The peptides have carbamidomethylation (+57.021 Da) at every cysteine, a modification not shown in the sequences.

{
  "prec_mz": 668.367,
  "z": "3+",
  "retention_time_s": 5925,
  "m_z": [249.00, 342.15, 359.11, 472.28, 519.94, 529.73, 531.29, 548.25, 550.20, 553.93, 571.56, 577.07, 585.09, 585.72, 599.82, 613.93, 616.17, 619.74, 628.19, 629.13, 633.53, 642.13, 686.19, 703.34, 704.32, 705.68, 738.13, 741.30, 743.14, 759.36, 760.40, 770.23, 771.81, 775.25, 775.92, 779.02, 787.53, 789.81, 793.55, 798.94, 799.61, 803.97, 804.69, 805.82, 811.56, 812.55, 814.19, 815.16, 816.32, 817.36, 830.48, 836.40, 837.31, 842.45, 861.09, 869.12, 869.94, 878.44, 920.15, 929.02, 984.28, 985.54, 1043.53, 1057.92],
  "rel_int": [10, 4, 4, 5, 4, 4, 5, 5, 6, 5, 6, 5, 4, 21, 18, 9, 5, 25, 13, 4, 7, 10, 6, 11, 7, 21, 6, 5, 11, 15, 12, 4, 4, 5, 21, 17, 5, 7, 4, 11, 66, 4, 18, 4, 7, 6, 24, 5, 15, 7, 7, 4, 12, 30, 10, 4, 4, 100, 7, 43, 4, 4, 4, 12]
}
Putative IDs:
1. AIKKGSIIMNLLSDAAQTE - 0.90
Modified residues: none
Calculated mass: 2002.0769 Da
Cleavages seen: 6 of 18
Protein match: Probable ketol-acid reductoisomerase, mitochondrial (ilv5, P78827)
Taxon: Schizosaccharomyces pombe
Fragment matches:
y2 249.00
y3-18 359.11
b11^2 or b17^3 585.72
b18^3 619.74
b12^2 642.13
y7-18 703.34
b14^2 743.14
b8-18 793.55
b8 811.56
b16^2 814.19
y8-18 816.32
b17^2 878.44

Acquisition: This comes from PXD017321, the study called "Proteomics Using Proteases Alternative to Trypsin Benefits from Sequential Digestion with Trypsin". Sampled organism(s): Schizosaccharomyces pombe OY26. The sample: strain: oy26; material: whole cell lysate; extract: in-gel digest with GluC. Cleaved with Glu-C. Instrument: LTQ Orbitrap Elite (fragmentation by CID). Fragments were measured at unit resolution, so match them within 0.5 m/z.